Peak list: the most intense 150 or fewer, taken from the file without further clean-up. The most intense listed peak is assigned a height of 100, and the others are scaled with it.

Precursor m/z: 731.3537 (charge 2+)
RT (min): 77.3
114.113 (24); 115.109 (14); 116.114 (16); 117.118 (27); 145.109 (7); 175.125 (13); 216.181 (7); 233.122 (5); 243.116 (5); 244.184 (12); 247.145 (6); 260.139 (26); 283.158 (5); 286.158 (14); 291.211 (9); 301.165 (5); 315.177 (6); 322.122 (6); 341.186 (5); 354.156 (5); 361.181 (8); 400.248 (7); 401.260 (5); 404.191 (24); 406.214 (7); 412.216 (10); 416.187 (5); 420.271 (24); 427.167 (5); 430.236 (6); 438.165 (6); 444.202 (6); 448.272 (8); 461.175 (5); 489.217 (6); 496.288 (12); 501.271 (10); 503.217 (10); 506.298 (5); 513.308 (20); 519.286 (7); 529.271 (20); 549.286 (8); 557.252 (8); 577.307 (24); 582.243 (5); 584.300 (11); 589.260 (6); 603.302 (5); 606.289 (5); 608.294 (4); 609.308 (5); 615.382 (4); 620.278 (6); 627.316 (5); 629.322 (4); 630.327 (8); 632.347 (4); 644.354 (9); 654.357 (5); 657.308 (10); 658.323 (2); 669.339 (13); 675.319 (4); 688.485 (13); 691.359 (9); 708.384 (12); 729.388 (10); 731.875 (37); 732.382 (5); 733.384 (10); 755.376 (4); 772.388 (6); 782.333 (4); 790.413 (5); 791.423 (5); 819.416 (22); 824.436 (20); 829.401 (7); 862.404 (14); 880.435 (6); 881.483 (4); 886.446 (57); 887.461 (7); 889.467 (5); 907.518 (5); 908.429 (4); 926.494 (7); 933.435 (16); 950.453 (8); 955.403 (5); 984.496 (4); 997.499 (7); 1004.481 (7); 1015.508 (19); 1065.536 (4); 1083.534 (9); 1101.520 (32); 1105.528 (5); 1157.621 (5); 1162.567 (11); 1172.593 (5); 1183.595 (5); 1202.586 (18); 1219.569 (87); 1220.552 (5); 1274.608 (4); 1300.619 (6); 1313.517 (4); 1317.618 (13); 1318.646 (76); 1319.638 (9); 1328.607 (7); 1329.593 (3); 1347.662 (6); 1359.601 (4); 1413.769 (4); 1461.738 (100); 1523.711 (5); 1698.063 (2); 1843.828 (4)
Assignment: (itraq4)-DTPAAELAAMGDR [very high, 99%]
Mods: an iTRAQ 4-plex tag on the N-terminus; Molecular formula: C57[13C]3H100N17[15N]O22S; Monoisotopic mass: 1460.7051 Da; Error: -8.4 ppm; Matched intensity: 21%; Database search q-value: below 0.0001; Species: Acidithiobacillus ferrooxidans
Assignments: 620.28 (y6); 862.40 (y8); 933.44 (y9); 1004.48 (y10); 1101.52 (y11); 1202.59 (y12); 260.14 (b1); 361.18 (b2); 529.27 (b4); 984.50 (b9); 1172.59 (b11); 461.18 (y4-NH3); 1083.53 (y11-H2O); 824.44 (b7-H2O); 430.24 (a3); 145.11 (tag ion); 114.11 (tag reporter); 115.11 (tag reporter); 116.11 (tag reporter); 117.12 (tag reporter)
Probable co-eluting peptide: (itraq4)-VGFEGGQMPLQR, 2+, precursor 731.88. Ions: 513.31 (y4); 577.31 (b4); 644.35 (y5); 886.45 (y8); 950.45 (b8); 1162.57 (y10)

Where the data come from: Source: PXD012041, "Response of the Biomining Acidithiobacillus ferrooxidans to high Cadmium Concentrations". Taxon: Acidithiobacillus ferrooxidans ATCC 53993. Recorded for this sample: strain: ATCC 53993; material: cells; itraq mix: control (114), adapted to 100 mM CdSO4 (115), 60 min shock in 75 mM CdSO4 (116). Proteins were proteolysed with trypsin. Run on TripleTOF 5600.